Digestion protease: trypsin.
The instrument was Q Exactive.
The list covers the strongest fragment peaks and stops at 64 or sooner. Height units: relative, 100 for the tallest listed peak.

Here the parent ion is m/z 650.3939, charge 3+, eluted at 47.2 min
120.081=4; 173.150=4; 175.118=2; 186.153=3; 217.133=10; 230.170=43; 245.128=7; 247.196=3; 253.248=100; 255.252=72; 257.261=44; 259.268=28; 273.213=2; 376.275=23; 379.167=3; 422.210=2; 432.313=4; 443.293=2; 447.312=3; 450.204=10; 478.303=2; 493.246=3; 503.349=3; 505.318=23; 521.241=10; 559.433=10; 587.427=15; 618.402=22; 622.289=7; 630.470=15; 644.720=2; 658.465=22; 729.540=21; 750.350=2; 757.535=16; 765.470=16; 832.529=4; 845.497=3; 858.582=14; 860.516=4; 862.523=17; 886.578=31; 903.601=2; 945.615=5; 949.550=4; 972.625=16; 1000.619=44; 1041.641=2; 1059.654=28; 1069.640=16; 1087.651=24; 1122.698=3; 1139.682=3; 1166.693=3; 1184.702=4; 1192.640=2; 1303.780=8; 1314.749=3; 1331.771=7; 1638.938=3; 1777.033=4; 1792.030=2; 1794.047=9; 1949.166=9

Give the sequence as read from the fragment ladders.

With a charge of 3+, the precursor at m/z 650.3939 amounts to 1948.160 Da as a neutral molecule.

y series, C-terminal residue first, counted from water plus a proton (19.018):
y1 376.275: +357.257 = K(+229.16)
y2 505.318: +129.043 = E
y3 618.402: +113.084 = L/I
y4 765.470: +147.068 = F
y5 862.523: +97.053 = P
y6 949.550: +87.027 = S
y8 1192.640: +243.090 = possibly D + Q, or E + N, or G + W (order not shown)
From the final y ion to the whole peptide (MH+): 756.53 = a stretch that the mass alone does not identify

For the b series, read from the N-terminus and start from a proton (1.007):
b1 587.427: +586.420 = K(+229.16) with the terminal +229.16
b2 658.465: +71.038 = A
b3 757.535: +99.070 = V
b4 886.578: +129.043 = E
b5 1000.619: +114.041 = N
b6 1087.651: +87.032 = S
b7 1184.702: +97.051 = P
b8 1331.771: +147.069 = F
Step from the final b ion to the whole peptide (MH+ - H2O): 599.39 = a stretch that the mass alone does not identify

Matched peptide: [TMT6plex]-K[TMT6plex]AVENSPFLEK[TMT6plex]. Calculated mass: 1948.160 Da. The mass differences alone cannot distinguish L from I.

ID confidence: 0.99
Peak assignments: 376.28: y_1+; 505.32: y_2+; 618.40: y_3+; 765.47: y_4+; 862.52: y_5+; 949.55: y_6+; 1192.64: y_8+; 587.43: b_1+; 658.47: b_2+; 757.54: b_3+; 886.58: b_4+; 1000.62: b_5+; 1087.65: b_6+; 1184.70: b_7+; 1331.77: b_8+; 845.50: y_5-NH3+; 1069.64: b_6-H2O+; 1166.69: b_7-H2O+; 1314.75: b_8-NH3+; 559.43: a_1+; 630.47: a_2+; 729.54: a_3+; 858.58: a_4+; 972.63: a_5+; 1059.65: a_6+; 1303.78: a_8+; 644.72: p-NH3+++; 1949.17: p+; 217.13: int. PF-CO; 245.13: int. PF; 120.08: immonium F; 230.17: tag ion